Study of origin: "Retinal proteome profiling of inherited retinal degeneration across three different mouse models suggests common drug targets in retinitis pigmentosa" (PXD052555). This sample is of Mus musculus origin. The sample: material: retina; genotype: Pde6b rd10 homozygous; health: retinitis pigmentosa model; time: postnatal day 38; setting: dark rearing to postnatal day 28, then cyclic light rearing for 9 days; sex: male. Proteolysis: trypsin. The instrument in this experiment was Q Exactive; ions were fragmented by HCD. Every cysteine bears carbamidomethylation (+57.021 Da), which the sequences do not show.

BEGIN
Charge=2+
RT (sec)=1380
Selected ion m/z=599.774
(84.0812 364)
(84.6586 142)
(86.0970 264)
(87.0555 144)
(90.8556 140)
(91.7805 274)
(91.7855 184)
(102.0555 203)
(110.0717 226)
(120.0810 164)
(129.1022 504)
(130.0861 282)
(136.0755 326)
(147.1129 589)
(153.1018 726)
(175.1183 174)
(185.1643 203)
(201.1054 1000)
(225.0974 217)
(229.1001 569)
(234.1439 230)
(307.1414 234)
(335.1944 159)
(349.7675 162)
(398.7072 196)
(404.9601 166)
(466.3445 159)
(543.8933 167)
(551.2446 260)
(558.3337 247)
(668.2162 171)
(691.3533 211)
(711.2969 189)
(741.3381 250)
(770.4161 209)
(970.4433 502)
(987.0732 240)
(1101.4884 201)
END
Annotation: y_1 = 147.1129; y_2 = 234.1439; y_3 = 335.1944; y_6 = 741.3381; y_8 = 970.4433; y_9 = 1101.4884; y_9 2+ = 551.2446; b_2 = 229.1001; y_1-H2O = 129.1022; y_1-NH3 = 130.0861; a_2 = 201.1054; imm. K-NH3 = 84.0812; imm. Y = 136.0755
Possible identities: {"PMTQYQDTSK": "99%"}
Mods: none
Elemental formula: C50H79N13O19S
Calculated mass: 1197.5336 Da
Backbone bonds with an ion: 6 of 9
Species: Mus musculus
Precursor neutral mass: 1197.533 Da
Residues whose order the peaks leave open: T3-Q4, Y5-D7